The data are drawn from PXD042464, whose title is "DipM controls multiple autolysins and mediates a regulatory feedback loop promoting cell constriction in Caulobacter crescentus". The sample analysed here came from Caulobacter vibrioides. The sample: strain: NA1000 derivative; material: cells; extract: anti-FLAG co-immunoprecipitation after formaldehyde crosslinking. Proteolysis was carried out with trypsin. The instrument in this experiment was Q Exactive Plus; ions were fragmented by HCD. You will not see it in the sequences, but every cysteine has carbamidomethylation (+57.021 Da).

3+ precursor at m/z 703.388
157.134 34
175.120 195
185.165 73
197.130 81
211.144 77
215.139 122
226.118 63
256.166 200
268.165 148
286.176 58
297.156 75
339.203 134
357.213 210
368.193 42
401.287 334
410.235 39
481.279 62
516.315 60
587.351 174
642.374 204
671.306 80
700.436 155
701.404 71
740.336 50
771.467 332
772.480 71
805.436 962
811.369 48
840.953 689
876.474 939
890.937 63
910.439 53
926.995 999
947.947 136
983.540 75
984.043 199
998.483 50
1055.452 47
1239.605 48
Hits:
  AALTAAPNDRDAAVALADLLR (very high)
Modified residues: none; Calculated monoisotopic mass: 2107.1386 Da; Intensity explained: 83%; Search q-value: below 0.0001; Protein match: Tetratricopeptide repeat family protein (CCNA_01396, A0A0H3C996); Protein positions: 367-387; Organism: Caulobacter vibrioides
Explained peaks: 175.120 y1; 401.287 y3; 516.315 y4; 587.351 y5; 700.436 y6; 771.467 y7; 642.374 y12 2+; 805.436 y15 2+; 840.953 y16 2+; 876.474 y17 2+; 926.995 y18 2+; 983.540 y19 2+; 256.166 b3; 357.213 b4; 339.203 b4-H2O; 410.235 b5-H2O; 481.279 b6-H2O; 197.130 LT-H2O internal; 215.139 LT internal; 268.165 ALT-H2O internal; 286.176 ALT internal